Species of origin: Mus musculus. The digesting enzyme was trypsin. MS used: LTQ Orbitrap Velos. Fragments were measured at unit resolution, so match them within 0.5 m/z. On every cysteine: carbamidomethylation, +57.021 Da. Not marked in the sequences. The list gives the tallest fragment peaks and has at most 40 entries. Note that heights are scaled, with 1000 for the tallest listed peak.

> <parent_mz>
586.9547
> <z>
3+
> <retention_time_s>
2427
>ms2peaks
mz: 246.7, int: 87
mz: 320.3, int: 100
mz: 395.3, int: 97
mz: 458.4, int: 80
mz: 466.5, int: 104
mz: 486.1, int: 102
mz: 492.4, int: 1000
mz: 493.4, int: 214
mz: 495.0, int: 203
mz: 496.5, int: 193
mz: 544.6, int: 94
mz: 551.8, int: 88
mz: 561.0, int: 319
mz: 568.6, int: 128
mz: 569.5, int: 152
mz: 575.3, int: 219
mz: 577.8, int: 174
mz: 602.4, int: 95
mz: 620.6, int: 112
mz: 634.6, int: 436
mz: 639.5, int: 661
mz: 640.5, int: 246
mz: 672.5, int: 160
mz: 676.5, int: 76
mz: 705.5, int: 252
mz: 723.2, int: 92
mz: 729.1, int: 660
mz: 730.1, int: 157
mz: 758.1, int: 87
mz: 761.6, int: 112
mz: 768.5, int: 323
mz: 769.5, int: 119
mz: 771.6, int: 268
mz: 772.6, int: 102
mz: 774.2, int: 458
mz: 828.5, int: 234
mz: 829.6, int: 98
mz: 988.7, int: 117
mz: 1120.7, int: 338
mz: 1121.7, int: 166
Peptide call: FDSAAENPRDEPRVR
Confidence in the match: 0.90
Other contenders: none
Cleavages seen: 3 of 14; From protein: MHC H-2K antigen (H2-K1, Q31141); Species: Mus musculus; Order not shown by the fragments: F1-S3, E6-R9, D10-R15
Ion assignments: 771.6 y6; 634.6 y10^2+; 705.5 y12^2+; 492.4 b5; 988.7 b9; 495.0 b9^2+; 639.5 y5-NH3; 561.0 y9-H2O^2+; 486.1 b9-H2O^2+; 493.4 b5 isotope; 640.5 y5-NH3 isotope; 772.6 y6 isotope